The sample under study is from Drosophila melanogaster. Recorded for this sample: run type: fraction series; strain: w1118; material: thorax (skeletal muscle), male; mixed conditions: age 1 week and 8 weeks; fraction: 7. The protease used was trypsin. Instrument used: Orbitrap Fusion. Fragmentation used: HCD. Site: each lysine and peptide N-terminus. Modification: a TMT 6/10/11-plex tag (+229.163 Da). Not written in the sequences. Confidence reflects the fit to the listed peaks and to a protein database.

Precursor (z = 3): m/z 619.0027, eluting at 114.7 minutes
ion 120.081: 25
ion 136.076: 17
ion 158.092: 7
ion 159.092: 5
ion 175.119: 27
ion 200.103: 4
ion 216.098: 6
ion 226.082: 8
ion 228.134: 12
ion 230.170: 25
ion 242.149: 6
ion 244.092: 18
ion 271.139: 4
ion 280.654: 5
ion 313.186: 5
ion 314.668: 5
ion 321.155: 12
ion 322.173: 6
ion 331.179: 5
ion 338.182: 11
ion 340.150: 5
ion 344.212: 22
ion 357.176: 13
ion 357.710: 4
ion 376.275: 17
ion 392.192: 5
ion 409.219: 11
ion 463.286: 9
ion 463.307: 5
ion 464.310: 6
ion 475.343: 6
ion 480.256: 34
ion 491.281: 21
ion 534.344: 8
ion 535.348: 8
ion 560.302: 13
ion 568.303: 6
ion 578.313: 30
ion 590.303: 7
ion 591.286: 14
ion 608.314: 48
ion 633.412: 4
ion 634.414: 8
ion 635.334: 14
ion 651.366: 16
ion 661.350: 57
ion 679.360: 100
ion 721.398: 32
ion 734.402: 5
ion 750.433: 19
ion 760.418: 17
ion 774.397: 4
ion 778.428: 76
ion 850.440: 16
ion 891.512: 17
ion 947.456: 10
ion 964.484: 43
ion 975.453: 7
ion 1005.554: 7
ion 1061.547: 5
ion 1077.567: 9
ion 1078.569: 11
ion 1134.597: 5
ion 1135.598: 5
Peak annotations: y1+ = 175.119, y2+ = 338.182, y3+ = 409.219, y4+ = 480.256, y5+ = 608.314, y6+ = 721.398, y7+ = 850.440, y8+ = 964.484, y9+ = 1077.567, b1+ = 344.212, b2+ = 491.281, b3+ = 578.313, b4+ = 679.360, b5+ = 778.428, b6+ = 891.512, b7+ = 1005.554, b8+ = 1134.597, y1-NH3+ = 158.092, y2-NH3+ = 321.155, y3-NH3+ = 392.192, y5-NH3+ = 591.286, y8-NH3+ = 947.456, b3-H2O+ = 560.302, b4-H2O+ = 661.350, b5-H2O+ = 760.418, a2+ = 463.286, a4+ = 651.366, a5+ = 750.433, QA internal = 200.103, NE-CO internal = 216.098, NE-H2O internal = 226.082, IN internal = 228.134, LQ internal = 242.149, NE internal = 244.092, QAA internal = 271.139, LQA internal = 313.186, INE internal = 357.176, immonium F = 120.081, immonium Y = 136.076, whole tag = 230.170, y9+ isotope = 1078.569, b8+ isotope = 1135.598
First choice: NFSTVINELQAAYR, 99%
Mods: only the fixed ones; Monoisotopic mass: 1853.9839 Da; Explained intensity: 86%; Cleavages seen: 13 of 13; Protein's organism: Drosophila melanogaster; Precursor neutral mass: 1853.986 Da; Order not fixed by the main ion series: none